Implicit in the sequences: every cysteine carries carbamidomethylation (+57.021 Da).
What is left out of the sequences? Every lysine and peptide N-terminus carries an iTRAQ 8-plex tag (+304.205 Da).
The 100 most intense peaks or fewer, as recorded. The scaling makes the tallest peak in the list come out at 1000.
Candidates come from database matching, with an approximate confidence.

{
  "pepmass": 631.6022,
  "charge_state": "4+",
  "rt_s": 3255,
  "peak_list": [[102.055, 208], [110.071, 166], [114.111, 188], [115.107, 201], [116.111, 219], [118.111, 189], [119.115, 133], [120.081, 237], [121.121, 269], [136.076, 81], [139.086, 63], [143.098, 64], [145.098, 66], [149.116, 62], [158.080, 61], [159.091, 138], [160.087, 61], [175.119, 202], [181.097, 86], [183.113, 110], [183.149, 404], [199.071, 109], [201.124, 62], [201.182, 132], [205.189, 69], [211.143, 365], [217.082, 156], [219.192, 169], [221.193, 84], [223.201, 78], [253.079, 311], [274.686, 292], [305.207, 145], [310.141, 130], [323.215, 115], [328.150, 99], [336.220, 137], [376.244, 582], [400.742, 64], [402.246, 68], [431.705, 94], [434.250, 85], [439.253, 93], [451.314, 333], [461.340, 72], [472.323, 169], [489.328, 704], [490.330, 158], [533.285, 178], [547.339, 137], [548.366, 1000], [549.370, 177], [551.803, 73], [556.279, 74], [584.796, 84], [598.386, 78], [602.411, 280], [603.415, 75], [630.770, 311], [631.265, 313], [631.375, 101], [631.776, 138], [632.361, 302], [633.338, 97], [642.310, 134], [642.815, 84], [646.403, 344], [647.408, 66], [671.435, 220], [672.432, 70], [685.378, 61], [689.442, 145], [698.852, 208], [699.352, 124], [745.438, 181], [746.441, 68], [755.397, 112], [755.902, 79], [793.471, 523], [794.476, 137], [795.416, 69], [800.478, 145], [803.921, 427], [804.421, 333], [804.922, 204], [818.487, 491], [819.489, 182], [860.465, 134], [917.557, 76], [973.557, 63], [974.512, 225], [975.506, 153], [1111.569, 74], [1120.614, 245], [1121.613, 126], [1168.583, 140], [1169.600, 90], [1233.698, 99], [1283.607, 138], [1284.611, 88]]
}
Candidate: AILSEVPLIDGHNDLVMNIR 0.99
Molecular formula: C104[13C]7H187N30[15N]O33S
Mass error: -1.4 ppm
Share of listed intensity explained: 47%
Cleavages seen: 17 of 19
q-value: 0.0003
From protein: Dipeptidase (C7M84_020850, A0A3R7P503)
Species: Penaeus vannamei
Precursor neutral mass: 2522.380 Da
Residues the ladder does not order: L15-V16, N18-I19
Fragment ions: imm E 102.06; imm H 110.07; reporter ion 114.11; reporter ion 115.11; reporter ion 116.11; reporter ion 118.11; reporter ion 119.12; reporter ion 121.12; y(1)+ 175.12; b(1)+ 376.24; y(3)+ 402.25; internal EVPL 439.25; a(2)+ 461.34; b(2)+ 489.33; b(2)+ M+1 490.33; y(4)+ 533.29; y(9)++ 556.28; y(10)++ 584.80; b(3)+ 602.41; b(3)+ M+1 603.42; y(11)++ 642.31; y(11)++ M+1 642.82; b(4)-H2O+ 671.44; b(4)-H2O+ M+1 672.43; b(4)+ 689.44; y(12)++ 698.85; y(12)++ M+1 699.35; y(6)+ 745.44; y(6)+ M+1 746.44; y(13)++ 755.40; y(13)++ M+1 755.90; y(14)-NH3++ 795.42; b(5)-H2O+ 800.48; y(14)++ 803.92; y(14)++ M+1 804.42; y(14)++ M+2 804.92; b(5)+ 818.49; b(5)+ M+1 819.49; y(7)+ 860.47; b(6)+ 917.56; y(8)+ 974.51; y(9)+ 1111.57; y(10)+ 1168.58; y(11)+ 1283.61; y(11)+ M+1 1284.61

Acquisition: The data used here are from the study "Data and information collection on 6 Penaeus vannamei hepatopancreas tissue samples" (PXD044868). Taxon: Penaeus vannamei. The sample: material: hepatopancreas; treatment: white spot syndrome virus infection; time: 12 h post infection. Peptides were generated by digestion with trypsin. Instrument of acquisition: Q Exactive HF.